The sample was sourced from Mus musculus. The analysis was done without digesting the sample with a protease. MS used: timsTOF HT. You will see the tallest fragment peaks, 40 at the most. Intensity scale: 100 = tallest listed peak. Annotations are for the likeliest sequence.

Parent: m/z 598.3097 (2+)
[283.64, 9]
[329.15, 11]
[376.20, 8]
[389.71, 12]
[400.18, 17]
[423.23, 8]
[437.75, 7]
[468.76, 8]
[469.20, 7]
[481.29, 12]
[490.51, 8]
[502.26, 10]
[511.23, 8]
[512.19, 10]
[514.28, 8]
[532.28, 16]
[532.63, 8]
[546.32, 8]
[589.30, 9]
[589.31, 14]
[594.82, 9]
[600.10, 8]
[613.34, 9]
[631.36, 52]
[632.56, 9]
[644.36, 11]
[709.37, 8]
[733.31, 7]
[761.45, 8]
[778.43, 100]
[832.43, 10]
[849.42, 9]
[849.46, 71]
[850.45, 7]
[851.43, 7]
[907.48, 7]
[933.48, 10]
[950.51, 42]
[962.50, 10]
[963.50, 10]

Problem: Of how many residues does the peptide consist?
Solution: Length: 11 residues.

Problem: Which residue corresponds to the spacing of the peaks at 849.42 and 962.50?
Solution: That is a gap of 113.08, so it matches leucine or isoleucine (L/I) (residue mass 113.08).

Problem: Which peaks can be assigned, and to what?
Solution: y6 at 778.43; y7 at 849.46; y5 at 631.36; y8 at 950.51; b5-H2O at 400.18; b10^2+ at 532.28; b4-H2O at 329.15; y9-H2O^2+ at 502.26; y7-NH3 at 832.43; b9 iso1 at 963.50; b9 at 962.50; y8-NH3 at 933.48; b8 at 849.42; prec-H2O^2+ at 589.30; y5-H2O at 613.34

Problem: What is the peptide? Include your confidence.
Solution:
#1 SSATAFQRITN (0.99)

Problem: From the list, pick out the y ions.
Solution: y5, y6, y7 and y8.

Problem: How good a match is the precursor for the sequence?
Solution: The expected m/z is 598.3069, making the error +4.6 ppm.

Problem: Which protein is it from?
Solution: Microsomal glutathione S-transferase 1 (Mgst1, Q91VS7), residues 31 to 41.